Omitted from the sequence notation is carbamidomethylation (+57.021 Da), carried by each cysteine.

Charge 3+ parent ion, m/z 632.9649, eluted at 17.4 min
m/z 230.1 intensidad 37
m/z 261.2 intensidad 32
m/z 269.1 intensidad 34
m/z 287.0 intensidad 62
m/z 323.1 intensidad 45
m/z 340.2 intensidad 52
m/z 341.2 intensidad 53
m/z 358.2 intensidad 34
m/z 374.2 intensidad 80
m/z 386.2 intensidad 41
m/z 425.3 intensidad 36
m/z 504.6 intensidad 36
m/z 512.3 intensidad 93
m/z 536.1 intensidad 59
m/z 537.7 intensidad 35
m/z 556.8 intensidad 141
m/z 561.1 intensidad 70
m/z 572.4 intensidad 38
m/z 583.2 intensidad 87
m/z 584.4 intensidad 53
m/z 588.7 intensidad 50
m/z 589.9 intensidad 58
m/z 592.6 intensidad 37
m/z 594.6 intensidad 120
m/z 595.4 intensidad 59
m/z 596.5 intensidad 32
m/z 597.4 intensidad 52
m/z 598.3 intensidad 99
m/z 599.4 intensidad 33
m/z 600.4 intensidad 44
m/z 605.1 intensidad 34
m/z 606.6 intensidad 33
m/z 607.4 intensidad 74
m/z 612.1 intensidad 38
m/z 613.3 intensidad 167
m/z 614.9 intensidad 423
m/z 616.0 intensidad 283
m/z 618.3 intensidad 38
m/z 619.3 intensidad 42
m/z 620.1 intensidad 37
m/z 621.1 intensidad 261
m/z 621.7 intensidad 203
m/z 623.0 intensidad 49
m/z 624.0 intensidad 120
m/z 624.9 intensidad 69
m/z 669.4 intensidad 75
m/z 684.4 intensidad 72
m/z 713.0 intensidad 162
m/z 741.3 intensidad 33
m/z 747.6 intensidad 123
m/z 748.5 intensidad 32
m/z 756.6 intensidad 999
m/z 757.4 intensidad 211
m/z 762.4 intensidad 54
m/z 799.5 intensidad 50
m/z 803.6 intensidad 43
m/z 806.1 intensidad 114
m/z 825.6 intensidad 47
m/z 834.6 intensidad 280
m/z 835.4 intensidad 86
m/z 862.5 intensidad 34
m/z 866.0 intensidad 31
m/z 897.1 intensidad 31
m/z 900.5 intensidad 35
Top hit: DNGVSSGHATATDATSIHR
ID confidence: firm, 99%
Modified residues: none
Theoretical neutral mass: 1895.8722 Da
Precursor error: +0.4 ppm
Matched intensity: 44%
Bond coverage: 12 of 18
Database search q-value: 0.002
Protein: Heat shock protein 90B (HSP90B, A0A220IUF1)
Protein positions: 37-55
Organism: Chlamydomonas reinhardtii
Neutral mass: 1895.873 Da
Termini: one end was not made by the enzyme
Residues the ladder does not order: G7-H8, A9-A11, D13-A14, I17-R19
Fragment ions: 425.3 (y(3)), 512.3 (y(4)), 613.3 (y(5)), 799.5 (y(7)), 900.5 (y(8)), 572.4 (y(11)^2), 669.4 (y(13)^2), 713.0 (y(14)^2), 756.6 (y(15)^2), 806.1 (y(16)^2), 834.6 (y(17)^2), 556.8 (y(17)^3), 594.6 (y(18)^3), 230.1 (b(2)), 287.0 (b(3)), 386.2 (b(4)), 747.6 (y(15)-18^2), 269.1 (b(3)-18), 598.3 (b(13)-18^2)

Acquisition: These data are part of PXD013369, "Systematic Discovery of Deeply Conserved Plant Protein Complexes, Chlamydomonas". The specimen is from Chlamydomonas reinhardtii. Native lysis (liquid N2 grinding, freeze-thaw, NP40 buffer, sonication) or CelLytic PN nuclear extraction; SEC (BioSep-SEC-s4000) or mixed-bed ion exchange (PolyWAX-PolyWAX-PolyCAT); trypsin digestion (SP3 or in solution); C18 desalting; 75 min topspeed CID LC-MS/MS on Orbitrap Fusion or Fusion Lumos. Protease for the digest: trypsin. Fragmentation = CID. Fragment masses are of low resolution, good to about 0.5 m/z.